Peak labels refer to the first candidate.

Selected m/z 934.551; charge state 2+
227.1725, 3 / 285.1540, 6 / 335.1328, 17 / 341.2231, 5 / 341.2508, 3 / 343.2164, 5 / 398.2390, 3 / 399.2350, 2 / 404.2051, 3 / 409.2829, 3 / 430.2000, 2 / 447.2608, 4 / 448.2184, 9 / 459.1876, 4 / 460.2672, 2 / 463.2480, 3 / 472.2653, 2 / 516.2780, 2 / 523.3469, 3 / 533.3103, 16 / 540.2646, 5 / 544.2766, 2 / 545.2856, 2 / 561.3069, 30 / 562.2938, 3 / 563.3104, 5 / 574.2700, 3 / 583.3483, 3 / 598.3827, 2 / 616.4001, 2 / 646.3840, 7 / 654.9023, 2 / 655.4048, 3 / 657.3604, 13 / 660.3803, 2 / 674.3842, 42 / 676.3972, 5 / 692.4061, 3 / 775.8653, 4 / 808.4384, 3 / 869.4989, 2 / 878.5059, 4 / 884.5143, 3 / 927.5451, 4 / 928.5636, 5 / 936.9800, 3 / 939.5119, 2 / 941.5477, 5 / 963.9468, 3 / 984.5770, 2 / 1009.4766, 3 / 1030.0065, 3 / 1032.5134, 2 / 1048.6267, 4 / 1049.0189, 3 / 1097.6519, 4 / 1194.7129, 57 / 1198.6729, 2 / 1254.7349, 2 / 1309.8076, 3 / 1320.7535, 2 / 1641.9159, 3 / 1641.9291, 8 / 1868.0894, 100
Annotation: b2 at 227.17; internal ING at 285.15; internal NGY at 335.13; b3 at 341.22; b4 at 398.24; internal INGY at 448.22; a5 at 533.31; internal PVDLD at 540.26; b5-NH3 at 544.28; b5 at 561.31; y5-H2O at 598.38; y5 at 616.40; b6-NH3 at 657.36; b6 at 674.38; y16-NH3(2+) at 869.50; b8 at 884.51; y8 at 927.55; b9 at 941.55; y9 at 984.58; y10 at 1097.65; y11 at 1194.71; y15 at 1641.92; prec at 1868.09
Call: IINGYIPIGPVDLDLKK, probability 0.99
Mods: none | Calculated mass: 1867.0819 Da | Intensity explained: 72% | Bonds covered: 9 of 16 | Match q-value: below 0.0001

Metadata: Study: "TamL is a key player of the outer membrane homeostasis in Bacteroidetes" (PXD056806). Sample source (organism): Flavobacterium johnsoniae. Experimental condition: medium: CYE medium. Protease for the digest: trypsin. Mass spectrometer used: timsTOF Pro.